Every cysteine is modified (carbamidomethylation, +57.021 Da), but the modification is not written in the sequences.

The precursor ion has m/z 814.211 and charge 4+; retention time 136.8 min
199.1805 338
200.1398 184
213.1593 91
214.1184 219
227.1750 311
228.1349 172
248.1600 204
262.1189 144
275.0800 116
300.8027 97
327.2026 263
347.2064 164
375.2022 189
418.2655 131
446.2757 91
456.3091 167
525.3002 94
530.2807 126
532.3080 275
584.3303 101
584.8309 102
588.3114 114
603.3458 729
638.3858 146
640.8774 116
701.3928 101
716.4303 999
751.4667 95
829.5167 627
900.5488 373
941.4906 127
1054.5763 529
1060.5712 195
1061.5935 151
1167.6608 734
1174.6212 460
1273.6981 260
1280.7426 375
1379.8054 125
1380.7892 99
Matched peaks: 248.1600: y2; 418.2655: y4; 532.3080: y5; 603.3458: y6; 716.4303: y7; 829.5167: y8; 900.5488: y9; 1060.5712: y10; 1174.6212: y11; 1273.6981: y12; 227.1750: b2; 530.2807: b5; 1054.5763: b10; 1167.6608: b11; 584.3303: b11++; 1280.7426: b12; 640.8774: b12++; 1379.8054: b13; 199.1805: a2; 200.1398: NI-CO internal; 213.1593: LV internal; 214.1184: VN internal; 228.1349: NI internal; 262.1189: FGG internal; 275.0800: NC internal; 327.2026: LVN internal; 375.2022: NIF internal; 525.3002: PKVEA internal; 638.3858: PKVEAI internal; 584.8309: b11++ 13C
Best hit: LLTSDPKVEAILVNIFGGIVNCAIIANGITK
Posterior probability: 0.99
Mods: only the fixed ones; Chemical formula: C147H249N37O43S; Monoisotopic mass: 3252.8156 Da; Share of listed intensity explained: 88%; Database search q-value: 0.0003; Taxon: Rattus norvegicus; Order not fixed by the main ion series: T3-D5, P6-A10, N14-I19, G28-I29, T30-K31

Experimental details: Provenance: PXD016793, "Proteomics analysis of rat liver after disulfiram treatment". Species: Rattus norvegicus. The sample: strain: Sprague-Dawley; material: liver; treatment: disulfiram; dose: 100 mg/kg body weight; medium: standard diet; time: 12 weeks. The proteins underwent trypsin digestion. Acquired on Q Exactive with HCD.